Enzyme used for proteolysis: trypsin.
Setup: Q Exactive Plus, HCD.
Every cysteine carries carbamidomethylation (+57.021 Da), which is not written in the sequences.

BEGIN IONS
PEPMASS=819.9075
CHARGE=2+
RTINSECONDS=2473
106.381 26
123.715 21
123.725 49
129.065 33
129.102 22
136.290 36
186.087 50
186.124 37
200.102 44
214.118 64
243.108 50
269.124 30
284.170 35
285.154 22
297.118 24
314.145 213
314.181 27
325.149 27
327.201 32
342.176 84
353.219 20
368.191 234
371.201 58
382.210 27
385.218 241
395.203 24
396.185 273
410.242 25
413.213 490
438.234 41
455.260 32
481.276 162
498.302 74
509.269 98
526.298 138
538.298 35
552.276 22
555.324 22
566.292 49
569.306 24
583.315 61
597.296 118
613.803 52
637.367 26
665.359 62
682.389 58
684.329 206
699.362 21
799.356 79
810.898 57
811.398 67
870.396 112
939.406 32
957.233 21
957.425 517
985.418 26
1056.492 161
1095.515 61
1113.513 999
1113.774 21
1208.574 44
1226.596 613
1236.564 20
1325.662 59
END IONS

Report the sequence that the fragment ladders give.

From precursor m/z 819.9075 and charge 2+, the neutral mass comes to 1637.800 Da.

For the y series, read from the C-terminus and start from water plus a proton (19.018):
y2 284.170: +265.152 = maybe H + K; order not shown
y3 371.201: +87.031 = S
y5 597.296: +226.095 = maybe E + P; order not shown
y6 684.329: +87.033 = S
y7 799.356: +115.027 = D
y8 870.396: +71.040 = A
y9 957.425: +87.029 = S
y10 1056.492: +99.067 = V
y11 1113.513: +57.021 = G
y12 1226.596: +113.083 = L/I
y13 1325.662: +99.066 = V
End of the y ladder to MH+: 313.15 = an unresolved gap

b-ion ladder, read starting at the N-terminus, from a single proton (1.007):
b(n) 129.065: +128.058 = maybe Q, or A + G; order not shown
b(n) 200.102: +71.037 = A
b(n) 314.145: +114.043 = N
b(n) 413.213: +99.068 = V
b(n) 526.298: +113.085 = L/I
b(n) 583.315: +57.017 = G
b(n) 682.389: +99.074 = V

These singly charged ions give only part of the sequence: <gap 128.058>ANVLGVSADS<gap 226.095>S<gap 265.152>. I and L are not distinguished.

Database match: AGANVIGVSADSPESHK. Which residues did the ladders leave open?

AG accounts for the 128.058 gap (calc. 128.059).
PE accounts for the 226.095 gap (calc. 226.095).
HK accounts for the 265.152 gap (calc. 265.154).
Total: 1637.801 Da calculated, 1637.800 Da from the precursor.

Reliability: 99%
Ions assigned:
- b2, 129.065
- y1-H2O, 129.102
- int. AN, 186.087
- int. NV-CO, 186.124
- b3, 200.102
- int. NV, 214.118
- int. GAN, 243.108
- y2, 284.170
- int. ANV, 285.154
- b4-NH3, 297.118
- b4, 314.145
- int. NVI, 327.201
- int. GANV, 342.176
- y3, 371.201
- a5, 385.218
- b5-H2O, 395.203
- b5-NH3, 396.185
- b5, 413.213
- a6, 498.302
- b6-NH3, 509.269
- b6, 526.298
- a7, 555.324
- b7-NH3, 566.292
- b7, 583.315
- y5, 597.296
- y12++, 613.803
- b8-NH3, 665.359
- b8, 682.389
- y6, 684.329
- y7, 799.356
- precursor-H2O++, 810.898
- precursor-NH3++, 811.398
- y8, 870.396
- y9-H2O, 939.406
- y9, 957.425
- y10, 1056.492
- y11, 1113.513
- y12-H2O, 1208.574
- y12, 1226.596
- y13, 1325.662